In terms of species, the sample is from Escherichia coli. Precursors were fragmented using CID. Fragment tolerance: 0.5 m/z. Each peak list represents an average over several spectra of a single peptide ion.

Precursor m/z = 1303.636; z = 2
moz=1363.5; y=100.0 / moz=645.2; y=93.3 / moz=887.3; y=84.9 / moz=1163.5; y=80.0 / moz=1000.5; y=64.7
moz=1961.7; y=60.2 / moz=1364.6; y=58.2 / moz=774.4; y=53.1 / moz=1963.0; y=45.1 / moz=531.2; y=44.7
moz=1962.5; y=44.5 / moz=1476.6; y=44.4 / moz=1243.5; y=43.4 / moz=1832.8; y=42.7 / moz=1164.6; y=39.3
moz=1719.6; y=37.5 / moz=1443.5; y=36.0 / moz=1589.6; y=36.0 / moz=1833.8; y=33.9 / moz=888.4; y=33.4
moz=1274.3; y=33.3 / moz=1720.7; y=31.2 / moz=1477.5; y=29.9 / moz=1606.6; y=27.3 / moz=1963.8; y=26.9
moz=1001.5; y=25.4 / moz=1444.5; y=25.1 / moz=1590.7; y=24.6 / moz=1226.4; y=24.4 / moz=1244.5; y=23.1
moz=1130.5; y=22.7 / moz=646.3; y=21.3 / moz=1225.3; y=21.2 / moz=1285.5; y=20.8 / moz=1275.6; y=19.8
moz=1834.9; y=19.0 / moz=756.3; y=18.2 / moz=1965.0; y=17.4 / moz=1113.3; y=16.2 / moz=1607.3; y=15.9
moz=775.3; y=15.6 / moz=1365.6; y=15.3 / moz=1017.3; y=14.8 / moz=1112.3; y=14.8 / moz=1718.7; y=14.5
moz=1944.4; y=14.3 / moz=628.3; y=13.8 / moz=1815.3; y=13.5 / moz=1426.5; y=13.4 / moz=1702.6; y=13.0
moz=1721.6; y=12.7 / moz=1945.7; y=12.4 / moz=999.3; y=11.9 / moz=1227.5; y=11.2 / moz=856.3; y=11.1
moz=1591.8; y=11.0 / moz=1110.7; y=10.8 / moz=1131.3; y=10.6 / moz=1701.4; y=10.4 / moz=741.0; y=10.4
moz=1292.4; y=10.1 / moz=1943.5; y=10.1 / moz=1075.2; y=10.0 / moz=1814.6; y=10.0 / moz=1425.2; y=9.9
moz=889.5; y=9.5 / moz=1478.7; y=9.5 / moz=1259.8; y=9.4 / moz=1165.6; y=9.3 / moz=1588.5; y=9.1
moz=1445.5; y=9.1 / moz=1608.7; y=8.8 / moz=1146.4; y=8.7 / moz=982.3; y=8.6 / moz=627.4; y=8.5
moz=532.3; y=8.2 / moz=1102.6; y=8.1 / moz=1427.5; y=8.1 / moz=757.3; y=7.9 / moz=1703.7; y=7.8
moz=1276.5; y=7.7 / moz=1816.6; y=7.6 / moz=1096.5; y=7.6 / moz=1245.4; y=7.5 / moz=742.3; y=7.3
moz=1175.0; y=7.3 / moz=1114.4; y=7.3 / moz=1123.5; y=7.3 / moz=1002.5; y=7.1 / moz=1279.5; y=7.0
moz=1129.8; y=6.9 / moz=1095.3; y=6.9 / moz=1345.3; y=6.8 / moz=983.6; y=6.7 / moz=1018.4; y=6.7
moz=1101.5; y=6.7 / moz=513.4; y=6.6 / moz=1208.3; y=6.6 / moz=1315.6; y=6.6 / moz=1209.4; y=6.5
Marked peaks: 531.2 y5, 532.3 y5 isotope, 645.2 y6, 646.3 y6 isotope, 756.3 b7-H2O or y7-H2O, 774.4 y7 or b7, 887.3 y8, 888.4 y8 isotope, 982.3 y17^2 or y9-H2O, 999.3 b9-H2O, 1000.5 y9, 1001.5 y9 isotope, 1017.3 b9, 1018.4 b9 isotope, 1101.5 y19-H2O^2, 1110.7 y19^2, 1112.3 b10-H2O, 1113.3 b10-NH3, 1114.4 b10-NH3 isotope, 1130.5 b10, 1131.3 b10 isotope, 1146.4 y10-NH3, 1163.5 y10, 1164.6 y10 isotope, 1175.0 y20^2, 1226.4 b11-NH3, 1227.5 b11-NH3 isotope, 1243.5 b11, 1244.5 b11 isotope, 1292.4 y11, 1363.5 y12, 1364.6 y12 isotope, 1426.5 b13-NH3, 1427.5 b13-NH3 isotope, 1443.5 b13, 1444.5 b13 isotope, 1476.6 y13, 1477.5 y13 isotope, 1589.6 y14, 1590.7 y14 isotope, 1606.6 b14, 1702.6 b15-NH3, 1703.7 b15-NH3 isotope, 1718.7 y15, 1719.6 b15, 1720.7 b15 isotope, 1832.8 y16, 1833.8 y16 isotope, 1961.7 b17, 1962.5 b17 isotope, 1963.8 y17, 1965.0 y17 isotope
Proposed peptide: SAVEQQMNELLAEYLLENPTDAK, firm
Formula: C112H180N28O41S; Monoisotopic mass: 2605.2581 Da; Backbone bonds with an ion: 14 of 22; Protein: DNA gyrase subunit B (gyrB, P0AES6); Location: 347-369; Protein's organism: Escherichia coli